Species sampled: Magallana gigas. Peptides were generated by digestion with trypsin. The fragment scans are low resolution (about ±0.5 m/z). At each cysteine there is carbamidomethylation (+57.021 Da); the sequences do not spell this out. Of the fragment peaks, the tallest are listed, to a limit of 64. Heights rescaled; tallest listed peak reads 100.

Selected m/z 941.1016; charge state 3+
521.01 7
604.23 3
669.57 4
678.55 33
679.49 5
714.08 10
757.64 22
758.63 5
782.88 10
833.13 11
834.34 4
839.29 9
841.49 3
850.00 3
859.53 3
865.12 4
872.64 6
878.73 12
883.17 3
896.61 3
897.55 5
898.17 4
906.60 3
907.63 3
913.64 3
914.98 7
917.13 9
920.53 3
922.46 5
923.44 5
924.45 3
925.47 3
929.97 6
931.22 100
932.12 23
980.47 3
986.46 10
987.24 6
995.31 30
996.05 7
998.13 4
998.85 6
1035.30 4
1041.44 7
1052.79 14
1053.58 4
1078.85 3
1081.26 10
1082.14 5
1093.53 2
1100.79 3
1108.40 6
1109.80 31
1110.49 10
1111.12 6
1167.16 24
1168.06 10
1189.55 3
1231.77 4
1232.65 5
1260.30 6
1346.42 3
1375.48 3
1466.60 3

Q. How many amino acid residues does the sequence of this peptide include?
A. Number of residues: 28.

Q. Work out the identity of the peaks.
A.
678.55,y12++
714.08,y13++ +A
757.64,y14++ +S
839.29,y15++ +Y
931.22,y17++ +PS
995.31,y18++ +Q
1052.79,y19++ +D
1081.26,y20++ +G
1109.80,y21++ +G
1167.16,y22++ +D
1231.77,y23++ +E
1260.30,y24++ +G
878.73,y26+++ +GG
604.23,b7
833.13,b10 +GGD
1466.60,b16
1189.55,b24++
1041.44,b12-NH3
986.46,y18-NH3++ or y18-H2O++

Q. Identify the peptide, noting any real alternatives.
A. MGGGGEDGGDQPSYSAPAFSQRPQVIGR
Confidence: 0.99
Also possible: none close

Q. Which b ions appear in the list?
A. b7, b10, b16 and b24.